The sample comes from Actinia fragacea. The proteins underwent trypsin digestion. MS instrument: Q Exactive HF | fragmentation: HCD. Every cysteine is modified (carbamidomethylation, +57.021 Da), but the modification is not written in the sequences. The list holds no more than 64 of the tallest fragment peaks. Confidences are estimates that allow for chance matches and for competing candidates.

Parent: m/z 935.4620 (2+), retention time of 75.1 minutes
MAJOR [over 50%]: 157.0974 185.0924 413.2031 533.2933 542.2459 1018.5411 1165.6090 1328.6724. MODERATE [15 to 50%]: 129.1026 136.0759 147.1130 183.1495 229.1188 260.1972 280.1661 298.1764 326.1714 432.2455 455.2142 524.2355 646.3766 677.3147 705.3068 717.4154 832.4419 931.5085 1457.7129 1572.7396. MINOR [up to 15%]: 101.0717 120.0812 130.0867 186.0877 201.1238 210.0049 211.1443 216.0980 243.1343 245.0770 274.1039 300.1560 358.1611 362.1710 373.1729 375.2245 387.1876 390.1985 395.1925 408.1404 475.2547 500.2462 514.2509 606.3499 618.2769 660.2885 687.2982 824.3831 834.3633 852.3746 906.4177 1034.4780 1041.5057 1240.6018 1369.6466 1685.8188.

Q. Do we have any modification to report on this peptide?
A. No, there is none to report.

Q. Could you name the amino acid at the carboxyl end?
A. K, lysine.

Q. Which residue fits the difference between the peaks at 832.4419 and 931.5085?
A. That is a gap of 99.0666, so it matches valine (V) (residue mass 99.0684).

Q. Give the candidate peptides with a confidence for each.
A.
- SPLDEYFSVDAITGDIK | 0.99

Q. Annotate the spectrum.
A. 120.0812 -> imm. F | 129.1026 -> y1-H2O | 130.0867 -> y1-NH3 | 136.0759 -> imm. Y | 147.1130 -> y1 | 157.0974 -> a2 | 183.1495 -> internal PL-CO | 185.0924 -> b2 | 201.1238 -> internal LD-CO | 211.1443 -> internal PL | 229.1188 -> internal LD | 245.0770 -> internal DE | 260.1972 -> y2 | 274.1039 -> internal TGD | 280.1661 -> b3-H2O | 298.1764 -> b3 | 300.1560 -> internal DAI | 326.1714 -> internal PLD | 358.1611 -> internal LDE | 373.1729 -> internal SVDA | 375.2245 -> y3 | 387.1876 -> internal ITGD | 395.1925 -> b4-H2O | 408.1404 -> internal DEY | 413.2031 -> b4 | 432.2455 -> y4 | 455.2142 -> internal PLDE | 514.2509 -> a5 | 524.2355 -> b5-H2O | 533.2933 -> y5 | 542.2459 -> b5 | 618.2769 -> internal PLDEY | 646.3766 -> y6 | 677.3147 -> a6 | 687.2982 -> b6-H2O | 705.3068 -> b6 | 717.4154 -> y7 | 824.3831 -> a7 | 832.4419 -> y8 | 834.3633 -> b7-H2O | 852.3746 -> b7 | 931.5085 -> y9 | 1018.5411 -> y10 | 1165.6090 -> y11 | 1328.6724 -> y12 | 1457.7129 -> y13 | 1572.7396 -> y14 | 1685.8188 -> y15

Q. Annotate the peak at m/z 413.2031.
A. Peak at m/z 413.2031, assigned b4: the first 4 residues (SPLD), charge 1+.